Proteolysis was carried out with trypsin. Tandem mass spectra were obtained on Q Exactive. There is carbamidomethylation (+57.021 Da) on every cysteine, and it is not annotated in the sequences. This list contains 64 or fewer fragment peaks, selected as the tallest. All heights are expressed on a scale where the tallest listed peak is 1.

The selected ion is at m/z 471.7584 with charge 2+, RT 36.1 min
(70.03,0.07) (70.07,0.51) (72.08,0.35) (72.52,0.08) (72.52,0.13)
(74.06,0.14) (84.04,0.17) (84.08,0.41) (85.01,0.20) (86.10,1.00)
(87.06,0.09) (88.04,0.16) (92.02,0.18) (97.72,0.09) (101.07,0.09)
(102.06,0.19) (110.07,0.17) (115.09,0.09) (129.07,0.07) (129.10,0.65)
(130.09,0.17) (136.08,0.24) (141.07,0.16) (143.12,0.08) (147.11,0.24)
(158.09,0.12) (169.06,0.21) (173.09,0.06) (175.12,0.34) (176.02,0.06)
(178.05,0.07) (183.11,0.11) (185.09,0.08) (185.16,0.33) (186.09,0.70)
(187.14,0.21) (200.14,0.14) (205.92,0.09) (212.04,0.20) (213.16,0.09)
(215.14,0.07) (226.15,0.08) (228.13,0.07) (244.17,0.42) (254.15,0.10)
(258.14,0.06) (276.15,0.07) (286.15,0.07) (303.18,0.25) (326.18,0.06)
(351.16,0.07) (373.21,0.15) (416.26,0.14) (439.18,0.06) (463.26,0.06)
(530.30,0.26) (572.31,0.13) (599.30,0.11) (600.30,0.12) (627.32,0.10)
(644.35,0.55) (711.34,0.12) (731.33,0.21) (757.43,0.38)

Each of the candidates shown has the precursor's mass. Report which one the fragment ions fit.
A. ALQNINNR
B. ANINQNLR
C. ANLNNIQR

ANLNNIQR, labeled C. Matched b and y fragment ions: 1 for A, 5 for B and 7 for C.

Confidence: 99%
Fragment assignments: immonium Q-NH3 = 84.04 | immonium L/I = 86.10 | immonium N = 87.06 | immonium Q = 101.07 | a2 = 158.09 | b2-NH3 = 169.06 | y1 = 175.12 | b2 = 186.09 | y2-NH3 = 286.15 | y2 = 303.18 | y3 = 416.26 | y4 = 530.30 | y5-NH3 = 627.32 | y5 = 644.35 | y6 = 757.43